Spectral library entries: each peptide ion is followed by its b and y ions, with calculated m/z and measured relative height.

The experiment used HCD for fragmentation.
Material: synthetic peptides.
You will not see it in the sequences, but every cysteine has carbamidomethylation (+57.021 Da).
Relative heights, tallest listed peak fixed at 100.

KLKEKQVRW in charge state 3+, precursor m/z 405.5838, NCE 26
205.097 2 y1
242.186 4 b2
294.666 3 y4++
314.213 6 b5++
358.714 4 y5++
361.198 5 y2
370.281 1 b3
378.242 3 b6++
423.235 2 y6++
460.267 19 y3
487.283 35 y7++
499.324 5 b4
505.827 2 b8++
543.825 100 y8++
588.325 20 y4
627.419 4 b5
716.420 5 y5
845.463 10 y6

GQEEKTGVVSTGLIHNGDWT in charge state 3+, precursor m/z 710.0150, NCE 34
120.066 100 y1
186.087 75 b2
306.145 18 y2
315.130 28 b3
444.173 11 b4
572.267 10 b5
673.315 14 b6
729.295 37 y6
730.337 35 b7
829.405 73 b8
842.379 13 y7
911.950 28 b18++
928.473 21 b9
1012.485 31 y9
1015.505 13 b10
1113.532 16 y10
1200.564 14 y11

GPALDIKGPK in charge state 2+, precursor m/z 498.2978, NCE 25
147.113 2 y1
155.081 46 b2
226.119 55 b3
244.166 6 y2
301.187 29 y3
339.203 17 b4
385.742 6 y7++
421.261 17 y8++
429.282 10 y4
454.230 15 b5
469.787 47 y9++
542.366 28 y5
567.314 9 b6
657.393 100 y6
695.409 6 b7
752.430 6 b8
770.477 73 y7
841.514 78 y8

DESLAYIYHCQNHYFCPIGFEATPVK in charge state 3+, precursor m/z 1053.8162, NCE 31
147.113 27 y1
245.077 61 b2
246.181 7 y2
332.109 65 b3
343.234 100 y3
444.282 25 y4
445.193 20 b4
515.319 11 y5
516.230 31 b5
644.361 12 y6
679.293 20 b6
792.377 5 b7
816.349 27 b13++
833.408 4 y14++
848.451 37 y8
897.881 15 b14++
971.415 15 b15++
1034.474 16 y17++
1051.430 19 b16++
1058.588 62 y10
1103.004 31 y18++
1184.536 37 y19++
1185.009 52 b19++
1218.619 25 y11
1241.078 28 y20++
1322.609 35 y21++
1323.065 33 b21++
1358.128 22 y22++
1365.687 31 y12
1494.632 7 b12
1528.750 17 y13

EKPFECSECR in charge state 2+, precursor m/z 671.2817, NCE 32
175.119 4 y1
258.145 2 b2
335.150 11 y2
355.198 1 b3
464.192 2 y3
494.187 2 y7++
502.266 1 b4
542.713 86 y8++
551.224 8 y4
606.760 8 y9++
631.309 1 b5
711.255 22 y5
840.297 32 y6
878.371 1 b7
987.366 24 y7
1007.414 1 b8
1084.419 100 y8

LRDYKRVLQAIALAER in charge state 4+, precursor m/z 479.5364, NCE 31
175.119 10 y1
188.103 1 y3++
244.645 4 y4++
270.192 1 b2
280.164 2 y5++
304.162 6 y2
336.706 1 y6++
375.199 44 y3
385.219 11 b3
391.568 2 b9+++
415.247 6 b10+++
452.942 1 b11+++
466.277 1 b7++
476.621 1 b12+++
488.283 39 y4
510.975 1 y13+++
522.819 2 b8++
549.318 1 y14+++
559.320 88 y5
586.849 20 b9++
601.351 1 y15+++
622.367 100 b10++
672.404 4 y6
678.909 20 b11++
714.428 20 b12++
743.441 2 y7
770.970 1 b13++